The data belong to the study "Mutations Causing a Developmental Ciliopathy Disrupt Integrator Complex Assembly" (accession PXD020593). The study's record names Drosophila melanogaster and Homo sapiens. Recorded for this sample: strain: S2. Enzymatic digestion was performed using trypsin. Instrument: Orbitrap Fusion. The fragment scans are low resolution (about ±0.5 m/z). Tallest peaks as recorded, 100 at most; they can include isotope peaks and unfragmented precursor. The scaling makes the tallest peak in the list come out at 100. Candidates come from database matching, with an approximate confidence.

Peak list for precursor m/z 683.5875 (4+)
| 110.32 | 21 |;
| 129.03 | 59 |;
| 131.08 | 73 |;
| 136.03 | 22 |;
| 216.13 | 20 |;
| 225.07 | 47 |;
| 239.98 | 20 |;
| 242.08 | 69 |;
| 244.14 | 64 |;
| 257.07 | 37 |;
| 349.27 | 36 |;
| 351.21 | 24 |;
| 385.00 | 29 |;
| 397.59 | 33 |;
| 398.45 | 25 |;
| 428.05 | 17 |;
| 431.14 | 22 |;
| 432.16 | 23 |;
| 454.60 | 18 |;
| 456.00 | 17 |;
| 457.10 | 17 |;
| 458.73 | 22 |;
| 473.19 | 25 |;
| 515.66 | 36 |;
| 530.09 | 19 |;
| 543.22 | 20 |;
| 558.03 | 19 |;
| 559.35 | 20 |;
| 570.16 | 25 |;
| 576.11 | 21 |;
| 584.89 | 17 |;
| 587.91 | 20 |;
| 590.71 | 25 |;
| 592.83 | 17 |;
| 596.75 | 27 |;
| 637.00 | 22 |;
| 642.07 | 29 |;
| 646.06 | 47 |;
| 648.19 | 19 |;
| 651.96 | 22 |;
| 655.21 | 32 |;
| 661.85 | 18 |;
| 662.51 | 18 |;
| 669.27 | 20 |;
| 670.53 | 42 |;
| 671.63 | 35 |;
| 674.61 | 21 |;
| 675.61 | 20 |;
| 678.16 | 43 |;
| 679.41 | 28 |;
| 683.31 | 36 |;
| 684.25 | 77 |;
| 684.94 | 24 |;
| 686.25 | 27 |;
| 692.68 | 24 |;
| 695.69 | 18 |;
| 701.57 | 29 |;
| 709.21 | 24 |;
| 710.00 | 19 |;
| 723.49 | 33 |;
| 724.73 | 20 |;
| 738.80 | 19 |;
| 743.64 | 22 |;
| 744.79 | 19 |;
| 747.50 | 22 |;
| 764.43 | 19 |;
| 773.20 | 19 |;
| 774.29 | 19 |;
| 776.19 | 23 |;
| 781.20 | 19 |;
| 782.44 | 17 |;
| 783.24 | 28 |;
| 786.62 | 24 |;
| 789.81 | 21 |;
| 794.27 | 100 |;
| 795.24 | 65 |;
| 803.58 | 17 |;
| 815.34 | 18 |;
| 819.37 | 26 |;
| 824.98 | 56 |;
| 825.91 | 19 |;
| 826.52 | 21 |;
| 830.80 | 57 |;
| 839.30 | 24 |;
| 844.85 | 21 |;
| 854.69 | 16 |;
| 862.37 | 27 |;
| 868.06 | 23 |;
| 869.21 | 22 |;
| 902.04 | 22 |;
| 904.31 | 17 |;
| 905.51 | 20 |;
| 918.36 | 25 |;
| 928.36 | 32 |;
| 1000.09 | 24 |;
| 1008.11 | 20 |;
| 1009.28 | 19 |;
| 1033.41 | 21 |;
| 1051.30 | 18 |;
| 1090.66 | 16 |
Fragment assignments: y2 +PK at 244.14; y4 +ST at 432.16; y6²⁺ +HQ at 349.27; y7 +P at 794.27; y17³⁺ at 678.16; y21³⁺ at 830.80; b2 +LQ at 242.08; y1-H2O at 129.03; imm(Y) at 136.03; y7 isotope at 795.24
Peptide matches:
#1 LQSYAHVNQQQQQQQQPHQSTPK (0.99)
Calculated monoisotopic mass: 2730.3222 Da
Intensity explained: 19%
Backbone bonds with an ion: 6 of 22
Organism: Drosophila melanogaster
Precursor neutral mass: 2730.321 Da